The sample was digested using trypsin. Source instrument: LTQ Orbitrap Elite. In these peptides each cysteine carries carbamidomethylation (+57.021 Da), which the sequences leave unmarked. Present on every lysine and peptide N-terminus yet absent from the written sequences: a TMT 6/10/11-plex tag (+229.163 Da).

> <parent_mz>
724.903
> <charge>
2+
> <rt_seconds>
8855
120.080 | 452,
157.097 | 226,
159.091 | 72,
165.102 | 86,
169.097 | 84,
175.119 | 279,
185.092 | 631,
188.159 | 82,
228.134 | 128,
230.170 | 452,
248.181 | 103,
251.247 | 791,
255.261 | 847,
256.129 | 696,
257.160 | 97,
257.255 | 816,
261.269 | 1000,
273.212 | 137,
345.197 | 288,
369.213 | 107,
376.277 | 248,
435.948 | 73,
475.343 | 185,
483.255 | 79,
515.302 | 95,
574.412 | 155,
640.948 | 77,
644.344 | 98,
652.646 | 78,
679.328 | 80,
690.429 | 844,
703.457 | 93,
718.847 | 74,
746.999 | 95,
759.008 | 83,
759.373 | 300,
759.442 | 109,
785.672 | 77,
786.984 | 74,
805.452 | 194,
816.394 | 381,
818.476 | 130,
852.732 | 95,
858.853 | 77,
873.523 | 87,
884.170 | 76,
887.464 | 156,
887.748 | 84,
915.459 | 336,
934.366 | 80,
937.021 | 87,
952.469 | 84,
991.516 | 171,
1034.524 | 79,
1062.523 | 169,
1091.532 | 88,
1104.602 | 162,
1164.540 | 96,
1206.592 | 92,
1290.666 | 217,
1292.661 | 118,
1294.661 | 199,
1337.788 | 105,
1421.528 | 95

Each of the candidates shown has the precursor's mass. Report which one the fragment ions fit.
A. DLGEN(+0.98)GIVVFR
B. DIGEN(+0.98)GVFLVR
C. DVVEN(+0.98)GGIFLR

B, DIGEN(+0.98)GVFLVR.

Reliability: 99%
Peaks accounted for: 120.080 (imm(F)), 175.119 (y1), 230.170 (intact tag), 257.160 (y2-NH3), 345.197 (b1), 515.302 (b3), 644.344 (b4), 690.429 (y6), 759.373 (b5), 805.452 (y7), 816.394 (b6), 887.464 (a7), 915.459 (b7), 991.516 (y9), 1062.523 (b8), 1104.602 (y10)